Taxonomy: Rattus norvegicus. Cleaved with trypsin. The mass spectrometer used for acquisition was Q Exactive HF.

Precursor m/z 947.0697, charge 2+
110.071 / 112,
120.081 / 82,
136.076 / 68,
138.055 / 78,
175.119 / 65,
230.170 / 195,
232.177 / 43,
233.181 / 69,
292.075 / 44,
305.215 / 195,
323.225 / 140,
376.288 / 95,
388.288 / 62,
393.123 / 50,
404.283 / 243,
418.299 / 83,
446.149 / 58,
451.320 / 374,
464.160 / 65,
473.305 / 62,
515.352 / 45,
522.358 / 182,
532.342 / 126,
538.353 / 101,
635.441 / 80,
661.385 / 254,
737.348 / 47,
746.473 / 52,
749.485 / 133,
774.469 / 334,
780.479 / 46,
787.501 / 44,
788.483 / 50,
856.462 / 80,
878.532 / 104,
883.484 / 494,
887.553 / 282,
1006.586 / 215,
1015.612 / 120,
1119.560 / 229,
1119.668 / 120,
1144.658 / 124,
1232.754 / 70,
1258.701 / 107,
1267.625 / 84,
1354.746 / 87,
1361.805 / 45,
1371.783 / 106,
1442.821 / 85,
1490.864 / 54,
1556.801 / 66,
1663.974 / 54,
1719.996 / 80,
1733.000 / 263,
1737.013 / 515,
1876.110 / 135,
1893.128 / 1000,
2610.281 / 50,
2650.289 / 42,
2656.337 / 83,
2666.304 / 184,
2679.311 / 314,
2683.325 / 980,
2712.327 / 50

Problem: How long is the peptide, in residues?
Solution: Number of residues: 11.

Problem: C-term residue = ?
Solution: Lysine (K).

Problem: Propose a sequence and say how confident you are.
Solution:
1. [+304.2071]-VQELIQENLAK[+304.2071] | 0.99

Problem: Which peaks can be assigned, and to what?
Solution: 305.215 -> cleaved tag, 376.288 -> a1, 404.283 -> b1, 451.320 -> y1, 522.358 -> y2, 532.342 -> b2, 635.441 -> y3, 661.385 -> b3, 746.473 -> a4, 749.485 -> y4, 774.469 -> b4, 878.532 -> y5, 887.553 -> b5, 1006.586 -> y6, 1015.612 -> b6, 1119.668 -> y7, 1144.658 -> b7, 1232.754 -> y8, 1258.701 -> b8, 1354.746 -> b9-NH3, 1361.805 -> y9, 1371.783 -> b9, 1442.821 -> b10, 1893.128 -> p